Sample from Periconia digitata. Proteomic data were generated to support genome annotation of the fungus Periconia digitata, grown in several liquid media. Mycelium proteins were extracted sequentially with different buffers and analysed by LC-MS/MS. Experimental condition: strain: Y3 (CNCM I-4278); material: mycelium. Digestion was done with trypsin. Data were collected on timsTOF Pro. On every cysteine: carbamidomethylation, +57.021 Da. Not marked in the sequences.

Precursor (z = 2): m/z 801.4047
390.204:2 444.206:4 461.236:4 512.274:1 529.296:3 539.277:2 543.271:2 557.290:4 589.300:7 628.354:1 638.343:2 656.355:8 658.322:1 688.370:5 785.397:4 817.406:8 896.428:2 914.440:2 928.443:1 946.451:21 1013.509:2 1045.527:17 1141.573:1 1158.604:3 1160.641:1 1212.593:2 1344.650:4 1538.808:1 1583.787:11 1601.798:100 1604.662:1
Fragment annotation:
| m/z | ion |
|---|---|
| 390.204 | y4 |
| 461.236 | y5 +A |
| 589.300 | y6 +Q |
| 688.370 | y7 +V |
| 817.406 | y8 +E |
| 946.451 | y9 +E |
| 1045.527 | y10 +V |
| 1158.604 | y11 +L |
| 1344.650 | y13 +AD |
| 444.206 | b5 |
| 557.290 | b6 +L |
| 656.355 | b7 +V |
| 785.397 | b8 +E |
| 914.440 | b9 +E |
| 1013.509 | b10 +V |
| 1141.573 | b11 +Q |
| 1212.593 | b12 +A |
| 928.443 | y9-H2O |
| 539.277 | b6-H2O |
| 638.343 | b7-H2O |
| 896.428 | b9-H2O |
| 529.296 | a6 |
| 1601.798 | parent |
Likeliest peptide: LGSADLVEEVQASGAR 0.99
Molecular formula: C66H112N20O26
Precursor error: -6.7 ppm
Explained intensity: 91%
Source protein: T-complex protein 1 subunit delta (PDIGIT_LOCUS4559, A0A9W4U8Y1)
Protein positions: 351-366
Taxon: Periconia digitata
Measured neutral mass: 1600.795 Da